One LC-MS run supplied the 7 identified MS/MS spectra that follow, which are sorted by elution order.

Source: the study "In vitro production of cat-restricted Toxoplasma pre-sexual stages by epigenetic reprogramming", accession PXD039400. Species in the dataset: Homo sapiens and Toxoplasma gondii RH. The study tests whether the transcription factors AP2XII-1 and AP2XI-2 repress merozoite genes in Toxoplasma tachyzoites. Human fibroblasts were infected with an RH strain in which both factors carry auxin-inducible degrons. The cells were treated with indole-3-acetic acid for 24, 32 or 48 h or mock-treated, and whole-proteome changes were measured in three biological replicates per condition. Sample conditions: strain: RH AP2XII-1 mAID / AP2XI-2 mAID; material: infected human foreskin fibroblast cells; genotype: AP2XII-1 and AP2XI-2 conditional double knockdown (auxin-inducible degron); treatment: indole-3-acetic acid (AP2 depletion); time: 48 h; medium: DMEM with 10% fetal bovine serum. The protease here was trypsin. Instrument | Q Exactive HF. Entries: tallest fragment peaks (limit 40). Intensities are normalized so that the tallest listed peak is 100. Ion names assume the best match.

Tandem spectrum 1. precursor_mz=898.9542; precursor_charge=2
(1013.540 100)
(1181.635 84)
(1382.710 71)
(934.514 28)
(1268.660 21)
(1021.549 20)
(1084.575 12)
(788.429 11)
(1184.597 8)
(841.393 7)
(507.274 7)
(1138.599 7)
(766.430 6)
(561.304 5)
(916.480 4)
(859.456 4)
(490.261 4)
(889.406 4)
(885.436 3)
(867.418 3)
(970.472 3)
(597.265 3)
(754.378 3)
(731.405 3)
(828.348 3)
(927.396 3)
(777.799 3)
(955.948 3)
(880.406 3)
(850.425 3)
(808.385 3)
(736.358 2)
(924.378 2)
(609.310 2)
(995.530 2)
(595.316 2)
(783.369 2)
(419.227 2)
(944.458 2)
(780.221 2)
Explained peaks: y5 419.227, y6 490.261, y7 561.304, y9 731.405, y10 788.429, y11 859.456, y12 916.480, y13 1013.540, y13^2 507.274, y14 1084.575, y15 1181.635, y16 1268.660, b9 783.369, b10 880.406, y13-H2O 995.530, b7-H2O 597.265
Candidate: GAVGDQSPAPGAGGLAASGGAK picked at isotope +1
Reliability: very strong, 99%
Order not fixed by the main ion series: G1-Q6, G14-L15, S18-K22

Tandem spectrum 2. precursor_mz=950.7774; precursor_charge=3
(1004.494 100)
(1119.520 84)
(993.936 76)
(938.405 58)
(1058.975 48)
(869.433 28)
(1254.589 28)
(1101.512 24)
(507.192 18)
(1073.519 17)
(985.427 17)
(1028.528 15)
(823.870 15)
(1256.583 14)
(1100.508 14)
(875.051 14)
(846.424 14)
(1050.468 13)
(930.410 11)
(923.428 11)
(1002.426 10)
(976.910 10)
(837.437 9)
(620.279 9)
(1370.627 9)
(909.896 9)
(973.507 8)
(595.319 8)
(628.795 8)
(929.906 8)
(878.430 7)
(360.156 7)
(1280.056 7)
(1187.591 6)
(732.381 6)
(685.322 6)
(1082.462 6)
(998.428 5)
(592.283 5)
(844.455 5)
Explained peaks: y5 595.319, y6 732.381, y8 846.424, y10 1004.494, y11 1119.520, y12 1256.583, y12^2 628.795, y13 1370.627, y15^2 823.870, y17^2 909.896, y18^2 938.405, y20^2 1058.975, y24^3 875.051, y11-H2O 1101.512, y12-NH3^2 620.279, b18-NH3^2 993.936, b20-H2O^2 1050.468, int PDF 360.156, int PDFM[Oxidation] 507.192
Candidate: IIPDFM[Oxidation]IQGGDFENHN[Deamidated]GTGGHSIYGR picked at isotope +1
Reliability: strong, 90%
Order not fixed by the main ion series: P3-M6, I7-Q8, G10-D11, F12-E13, G17-T18, S22-R26

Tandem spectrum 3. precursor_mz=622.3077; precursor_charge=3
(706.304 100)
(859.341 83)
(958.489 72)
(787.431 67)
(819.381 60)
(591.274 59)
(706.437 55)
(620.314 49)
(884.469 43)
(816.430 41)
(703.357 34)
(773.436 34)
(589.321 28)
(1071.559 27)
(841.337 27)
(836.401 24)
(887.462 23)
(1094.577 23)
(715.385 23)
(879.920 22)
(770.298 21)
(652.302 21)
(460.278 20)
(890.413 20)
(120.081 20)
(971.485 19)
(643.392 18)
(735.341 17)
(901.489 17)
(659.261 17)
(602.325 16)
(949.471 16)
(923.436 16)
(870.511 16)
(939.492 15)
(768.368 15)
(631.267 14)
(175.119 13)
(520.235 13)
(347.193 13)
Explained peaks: y1 175.119, y4 520.235, y5 591.274, y6 706.304, y7 819.381, y8 890.413, b8 887.462
Candidate: MLILDEATSALDAESER picked at isotope +1
Reliability: strong, 90%
Order not fixed by the main ion series: M1-T8, E14-E16

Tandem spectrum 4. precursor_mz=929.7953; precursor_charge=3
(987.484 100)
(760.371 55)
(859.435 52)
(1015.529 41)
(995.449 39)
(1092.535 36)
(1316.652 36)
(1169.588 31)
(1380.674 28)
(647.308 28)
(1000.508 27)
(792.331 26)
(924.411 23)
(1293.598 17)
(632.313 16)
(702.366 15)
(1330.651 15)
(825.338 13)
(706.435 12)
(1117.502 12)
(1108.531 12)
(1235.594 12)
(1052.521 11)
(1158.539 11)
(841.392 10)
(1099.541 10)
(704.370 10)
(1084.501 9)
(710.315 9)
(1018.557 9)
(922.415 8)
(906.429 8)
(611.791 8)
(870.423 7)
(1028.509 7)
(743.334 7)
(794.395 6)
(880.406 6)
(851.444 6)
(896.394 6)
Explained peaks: y6 632.313, y8 760.371, y9 859.435, y11 1015.529, y14 1380.674, b7 710.315, b8 825.338, b9 924.411, b10 995.449, b11 1108.531, b12^2 611.791, b13^2 647.308
Candidate: LSHDADADVALNAIFAM[Oxidation]GVVGAGTNNAR picked at isotope +1
Reliability: strong, 90%
Order not fixed by the main ion series: L1-A7, F15-M17, G18-V19, G21-A22, G23-R28

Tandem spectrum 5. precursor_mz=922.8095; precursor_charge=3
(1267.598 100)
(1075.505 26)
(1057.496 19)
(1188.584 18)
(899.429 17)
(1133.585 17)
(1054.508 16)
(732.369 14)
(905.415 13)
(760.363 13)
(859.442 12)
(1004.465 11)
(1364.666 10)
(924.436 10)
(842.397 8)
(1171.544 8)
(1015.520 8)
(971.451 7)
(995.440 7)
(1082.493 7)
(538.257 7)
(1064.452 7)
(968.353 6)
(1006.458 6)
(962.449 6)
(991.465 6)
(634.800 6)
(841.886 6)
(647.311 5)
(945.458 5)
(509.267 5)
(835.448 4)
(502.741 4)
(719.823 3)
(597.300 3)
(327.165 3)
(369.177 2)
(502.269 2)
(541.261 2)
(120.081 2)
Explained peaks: y5 509.267, y8 842.397, y9 899.429, y13 1267.598, b9 905.415, b10 1004.465, b11 1075.505, b12 1188.584, y11-NH3 1082.493, y11-H2O^2 541.261, y21-H2O^2 1015.520, b11-H2O 1057.496, b12-NH3 1171.544, int PAEA 369.177, immonium F 120.081
Candidate: MITGTSQADVALLVVPAEAGGFEGAFSK
Reliability: strong, 90%
Order not fixed by the main ion series: M1-D9, L13-V15, P16-A19, G21-E23, G24-K28

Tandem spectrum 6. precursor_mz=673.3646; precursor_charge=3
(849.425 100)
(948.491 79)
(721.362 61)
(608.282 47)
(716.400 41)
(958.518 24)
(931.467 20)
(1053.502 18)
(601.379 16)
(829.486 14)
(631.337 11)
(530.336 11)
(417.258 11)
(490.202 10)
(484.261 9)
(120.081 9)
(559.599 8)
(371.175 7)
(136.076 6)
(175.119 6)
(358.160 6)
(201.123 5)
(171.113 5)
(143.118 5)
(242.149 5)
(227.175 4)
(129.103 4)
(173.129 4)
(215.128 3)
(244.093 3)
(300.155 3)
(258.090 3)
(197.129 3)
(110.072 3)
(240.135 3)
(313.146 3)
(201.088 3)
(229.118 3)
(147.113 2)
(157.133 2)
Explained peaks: y1 175.119, y4 417.258, y5 530.336, y6 601.379, y7 716.400, y8 829.486, y9 958.518, b2 201.123, a2 173.129, int ALG 242.149, int IDA 300.155, int IDE 358.160, int PC[Carbamidomethyl]I 371.175, int PC[Carbamidomethyl]IL 484.261, immonium F 120.081
Candidate: LSPC[Carbamidomethyl]ILFIDEIDALGGKR picked at isotope +1
Reliability: strong, 90%
Order not fixed by the main ion series: L1-S2, P3-D9, G15-K17

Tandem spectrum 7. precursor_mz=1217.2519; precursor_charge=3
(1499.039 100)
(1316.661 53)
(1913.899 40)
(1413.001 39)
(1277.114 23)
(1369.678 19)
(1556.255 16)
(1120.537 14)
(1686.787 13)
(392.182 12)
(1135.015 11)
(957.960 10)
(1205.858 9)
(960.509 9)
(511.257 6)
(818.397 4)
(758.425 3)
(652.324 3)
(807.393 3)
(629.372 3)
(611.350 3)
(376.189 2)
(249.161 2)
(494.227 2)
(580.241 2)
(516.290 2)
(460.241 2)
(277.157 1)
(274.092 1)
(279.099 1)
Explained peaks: y5 516.290, y6 629.372, y7 758.425, y9 960.509, y10 1120.537, y12 1316.661, y17 1913.899, y20^2 1135.015, y24^2 1369.678, y30^2 1686.787, b2 277.157, b3 392.182, b5 652.324, a2 249.161, int YD 279.099
Candidate: LYDFLGDSWGLLMSHPHDFTPVC[Carbamidomethyl]TTELAQAAR picked at isotope +1
Reliability: strong, 90%
Order not fixed by the main ion series: L1-Y2, F4-L5, G6-S8, W9-L12, M13-H15, P16-T20, P21-V22, A28-R32